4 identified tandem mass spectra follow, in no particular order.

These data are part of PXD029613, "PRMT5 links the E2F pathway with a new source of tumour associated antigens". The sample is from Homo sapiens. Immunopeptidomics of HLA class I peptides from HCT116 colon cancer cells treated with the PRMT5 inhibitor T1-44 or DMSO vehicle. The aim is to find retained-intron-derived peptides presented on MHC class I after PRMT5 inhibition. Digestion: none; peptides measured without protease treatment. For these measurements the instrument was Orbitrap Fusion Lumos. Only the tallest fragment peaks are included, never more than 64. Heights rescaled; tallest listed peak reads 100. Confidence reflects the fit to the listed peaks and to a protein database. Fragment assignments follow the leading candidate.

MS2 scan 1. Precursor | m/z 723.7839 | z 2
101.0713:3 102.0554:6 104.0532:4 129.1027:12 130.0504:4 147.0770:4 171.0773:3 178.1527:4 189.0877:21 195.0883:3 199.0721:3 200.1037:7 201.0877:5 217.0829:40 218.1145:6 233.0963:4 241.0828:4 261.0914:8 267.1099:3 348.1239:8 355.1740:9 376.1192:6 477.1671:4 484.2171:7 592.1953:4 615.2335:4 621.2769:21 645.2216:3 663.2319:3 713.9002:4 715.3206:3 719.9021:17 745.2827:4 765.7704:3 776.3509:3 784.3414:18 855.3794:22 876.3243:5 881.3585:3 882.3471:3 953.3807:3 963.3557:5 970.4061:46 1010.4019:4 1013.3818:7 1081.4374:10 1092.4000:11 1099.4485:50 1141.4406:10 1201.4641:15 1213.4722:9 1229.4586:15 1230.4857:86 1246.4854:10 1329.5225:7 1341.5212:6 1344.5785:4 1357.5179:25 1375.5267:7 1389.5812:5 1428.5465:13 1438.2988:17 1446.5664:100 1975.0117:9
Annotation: 101.07: Imm-Q, 102.06: Imm-E, 104.05: Imm-M, 189.09: a2+, 199.07: b2-H2O+, 200.10: y2-H2O+, 201.09: y2-NH3+, 217.08: b2+, 218.11: y2+, 233.10: internal-EM-CO, 261.09: internal-EM, 267.11: internal-HE, 348.12: b3+, 355.17: y3+, 376.12: internal-MED, 477.17: b4+, 484.22: y4+, 592.20: b5+, 615.23: b10++, 621.28: y5+, 645.22: b6-H2O+, 663.23: b6+, 784.34: y6+, 855.38: y7+, 953.38: y8-NH3+, 963.36: b8+, 970.41: y8+, 1081.44: y9-H2O+, 1092.40: b9+, 1099.45: y9+, 1201.46: a10+, 1213.47: y10-NH3+, 1229.46: b10+, 1230.49: y10+, 1329.52: a11+, 1341.52: y11-H2O+, 1357.52: b11+, 1446.57: p+
Putative IDs: {"SEMEDAYHEHQA": "firm"}
PTMs: none
Share of listed intensity explained: 78%
Protein's organism: Homo sapiens

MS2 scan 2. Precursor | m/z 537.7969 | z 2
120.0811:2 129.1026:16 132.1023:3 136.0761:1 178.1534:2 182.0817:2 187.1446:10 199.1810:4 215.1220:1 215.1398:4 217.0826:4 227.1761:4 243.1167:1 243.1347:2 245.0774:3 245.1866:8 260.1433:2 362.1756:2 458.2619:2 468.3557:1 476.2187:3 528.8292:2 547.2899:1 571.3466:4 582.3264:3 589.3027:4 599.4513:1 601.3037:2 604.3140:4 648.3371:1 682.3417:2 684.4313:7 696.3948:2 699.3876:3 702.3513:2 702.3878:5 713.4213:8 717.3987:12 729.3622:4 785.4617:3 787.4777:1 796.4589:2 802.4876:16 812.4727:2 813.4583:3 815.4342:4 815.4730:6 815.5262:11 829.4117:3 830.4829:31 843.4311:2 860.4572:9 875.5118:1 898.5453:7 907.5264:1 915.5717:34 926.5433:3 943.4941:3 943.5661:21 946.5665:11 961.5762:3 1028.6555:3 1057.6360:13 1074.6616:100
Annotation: 132.10: y1+, 187.14: a2+, 215.14: b2+, 243.13: y2-NH3+, 362.18: b3+, 696.39: y6-NH3+, 702.35: b6+, 713.42: y6+, 796.46: y7-CH4SO+, 815.43: b7+, 843.43: y7-NH3+, 860.46: y7+, 943.49: b8+
Putative IDs: {"TIM[Oxidation]PKDIQL": "good"}
PTMs: oxidation on M3
Share of listed intensity explained: 12%

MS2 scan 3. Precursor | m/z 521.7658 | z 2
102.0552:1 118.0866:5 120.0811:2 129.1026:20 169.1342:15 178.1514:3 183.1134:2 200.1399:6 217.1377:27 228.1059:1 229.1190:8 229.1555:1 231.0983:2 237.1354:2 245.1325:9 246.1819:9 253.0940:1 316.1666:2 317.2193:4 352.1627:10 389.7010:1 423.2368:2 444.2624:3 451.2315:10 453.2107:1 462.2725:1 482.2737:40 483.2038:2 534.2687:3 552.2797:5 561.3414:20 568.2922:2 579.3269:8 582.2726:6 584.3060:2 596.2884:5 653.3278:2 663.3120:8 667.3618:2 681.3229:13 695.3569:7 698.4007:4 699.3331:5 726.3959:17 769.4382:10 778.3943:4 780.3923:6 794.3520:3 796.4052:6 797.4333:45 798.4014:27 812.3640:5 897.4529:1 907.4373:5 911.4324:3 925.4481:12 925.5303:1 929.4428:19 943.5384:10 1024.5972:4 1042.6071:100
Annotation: 102.06: Imm-E, 118.09: y1+, 217.14: a2+, 229.12: y2-H2O+, 245.13: b2+, 352.16: internal-VDH, 389.70: b7-H2O++, 451.23: internal-VDHV, 453.21: internal-DHVT, 483.20: internal-MVDH, 568.29: a5+, 584.31: y5+, 596.29: b5+, 667.36: a6+, 681.32: y6-H2O+, 695.36: b6+, 699.33: y6+, 778.39: b7-H2O+, 780.39: y7-H2O+, 796.41: b7+, 798.40: y7+, 897.45: a8+, 907.44: b8-H2O+, 911.43: y8-H2O+, 925.45: b8+, 929.44: y8+
Putative IDs: {"LMVDHVTEV": "firm"}
PTMs: none
Share of listed intensity explained: 34%
Protein's organism: Homo sapiens
Likely also present: RLPDPFAKV, charge 2, m/z 521.81; its peaks: 246.18: y2+, 317.22: y3+, 482.27: b4+, 561.34: y5+, 579.33: b5+, 726.40: b6+, 797.43: b7+, 925.53: b8+

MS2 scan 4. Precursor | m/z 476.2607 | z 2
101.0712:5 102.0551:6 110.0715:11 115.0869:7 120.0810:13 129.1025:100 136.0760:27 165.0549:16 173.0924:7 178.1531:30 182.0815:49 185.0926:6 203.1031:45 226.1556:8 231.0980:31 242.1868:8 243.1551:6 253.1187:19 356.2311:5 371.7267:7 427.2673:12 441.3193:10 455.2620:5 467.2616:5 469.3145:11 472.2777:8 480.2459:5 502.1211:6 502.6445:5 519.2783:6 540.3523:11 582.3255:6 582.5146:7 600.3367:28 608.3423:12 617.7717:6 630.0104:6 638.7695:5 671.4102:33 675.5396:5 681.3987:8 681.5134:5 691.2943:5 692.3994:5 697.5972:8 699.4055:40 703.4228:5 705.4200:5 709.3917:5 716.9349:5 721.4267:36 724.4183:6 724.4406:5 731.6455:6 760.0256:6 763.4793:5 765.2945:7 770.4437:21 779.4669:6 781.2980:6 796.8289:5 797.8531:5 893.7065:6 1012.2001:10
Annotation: 101.07: Imm-Q, 102.06: Imm-E, 136.08: Imm-Y, 182.08: y1+, 203.10: a2+, 231.10: b2+, 242.19: internal-LK, 253.12: y2+, 356.23: internal-KQV, 427.27: internal-KQVA, 467.26: p-H2O++, 469.31: internal-LKQV, 472.28: b4+, 480.25: y4+, 582.33: b5-H2O+, 600.34: b5+, 608.34: y5+, 671.41: a6+, 681.40: b6-H2O+, 699.41: b6+, 721.43: y6+, 770.44: b7+
Putative IDs: {"TELKQVAY": "firm"}
PTMs: none
Share of listed intensity explained: 51%